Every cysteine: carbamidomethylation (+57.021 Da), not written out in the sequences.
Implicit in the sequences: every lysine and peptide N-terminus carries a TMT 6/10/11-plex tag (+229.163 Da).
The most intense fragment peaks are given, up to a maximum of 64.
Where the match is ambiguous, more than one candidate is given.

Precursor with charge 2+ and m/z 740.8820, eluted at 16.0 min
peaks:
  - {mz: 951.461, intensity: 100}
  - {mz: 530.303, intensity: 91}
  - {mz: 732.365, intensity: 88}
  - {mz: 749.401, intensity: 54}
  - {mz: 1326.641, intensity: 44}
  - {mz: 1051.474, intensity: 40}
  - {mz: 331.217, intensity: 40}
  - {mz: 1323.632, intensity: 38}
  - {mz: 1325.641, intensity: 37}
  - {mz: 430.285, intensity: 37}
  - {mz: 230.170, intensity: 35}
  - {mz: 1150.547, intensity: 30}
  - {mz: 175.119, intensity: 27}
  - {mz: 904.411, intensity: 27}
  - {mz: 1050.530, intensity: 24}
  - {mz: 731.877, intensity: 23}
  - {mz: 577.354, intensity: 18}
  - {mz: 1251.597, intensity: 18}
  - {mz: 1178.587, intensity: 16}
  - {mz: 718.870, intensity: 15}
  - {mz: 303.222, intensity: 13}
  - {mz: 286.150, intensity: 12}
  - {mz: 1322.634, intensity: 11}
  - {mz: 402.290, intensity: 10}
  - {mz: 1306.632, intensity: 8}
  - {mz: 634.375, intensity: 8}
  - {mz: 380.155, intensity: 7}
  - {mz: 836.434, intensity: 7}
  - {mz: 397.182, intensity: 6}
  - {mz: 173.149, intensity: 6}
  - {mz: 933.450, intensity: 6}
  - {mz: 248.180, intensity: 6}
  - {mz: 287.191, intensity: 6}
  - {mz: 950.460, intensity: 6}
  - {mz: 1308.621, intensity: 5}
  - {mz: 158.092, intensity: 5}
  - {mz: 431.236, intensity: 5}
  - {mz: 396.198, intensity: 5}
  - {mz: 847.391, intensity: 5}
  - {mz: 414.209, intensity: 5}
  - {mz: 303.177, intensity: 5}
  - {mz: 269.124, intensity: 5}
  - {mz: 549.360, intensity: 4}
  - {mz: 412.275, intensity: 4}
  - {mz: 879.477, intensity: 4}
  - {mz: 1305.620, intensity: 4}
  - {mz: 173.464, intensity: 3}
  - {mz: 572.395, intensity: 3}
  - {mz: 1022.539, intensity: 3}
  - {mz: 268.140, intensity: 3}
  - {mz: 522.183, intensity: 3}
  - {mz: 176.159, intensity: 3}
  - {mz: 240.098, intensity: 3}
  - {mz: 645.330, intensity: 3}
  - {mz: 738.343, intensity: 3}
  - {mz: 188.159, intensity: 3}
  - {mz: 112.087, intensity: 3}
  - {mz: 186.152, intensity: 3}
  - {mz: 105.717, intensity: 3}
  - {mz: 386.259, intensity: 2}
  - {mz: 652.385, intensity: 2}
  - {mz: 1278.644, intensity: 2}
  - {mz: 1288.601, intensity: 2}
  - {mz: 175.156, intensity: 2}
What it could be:
1) TVFGDSDVQQR - secure, 99%
PTMs: only the fixed ones; Theoretical neutral mass: 1479.7521 Da; Precursor mass error: -1.8 ppm; Cleavages seen: 10 of 10; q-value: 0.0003; Protein's organism: Chaetomium thermophilum
Fragment annotation: imm(R-NH3) = 112.087; y1-NH3 = 158.092; y1 = 175.119; cleaved tag = 230.170; y2-NH3 = 286.150; y2 = 303.177; a1 = 303.222; b1 = 331.217; a2 = 402.290; b2-H2O = 412.275; y3-NH3 = 414.209; b2 = 430.285; y3 = 431.236; y4 = 530.303; a3 = 549.360; b3 = 577.354; b4 = 634.375; y5 = 645.330; parent-H2O^2 = 731.877; y6 = 732.365; b5 = 749.401; b6 = 836.434; y7 = 847.391; y8 = 904.411; b7-H2O = 933.450; b7 = 951.461; a8 = 1022.539; b8 = 1050.530; y9 = 1051.474; y10 = 1150.547; b9 = 1178.587

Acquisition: Species sampled: Thermochaetoides thermophila. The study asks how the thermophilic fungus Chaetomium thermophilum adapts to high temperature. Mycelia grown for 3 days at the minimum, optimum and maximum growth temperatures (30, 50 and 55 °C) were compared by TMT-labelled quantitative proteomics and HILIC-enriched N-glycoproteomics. Sample details: strain: CGMCC 3.17990; material: mycelium; medium: CCM medium; time: 3 days growth; temperature: 30, 50 and 55 °C mixed in one TMT set; fraction: 11. Cleavage enzyme: trypsin. MS instrument: Q Exactive Plus | fragmentation: HCD.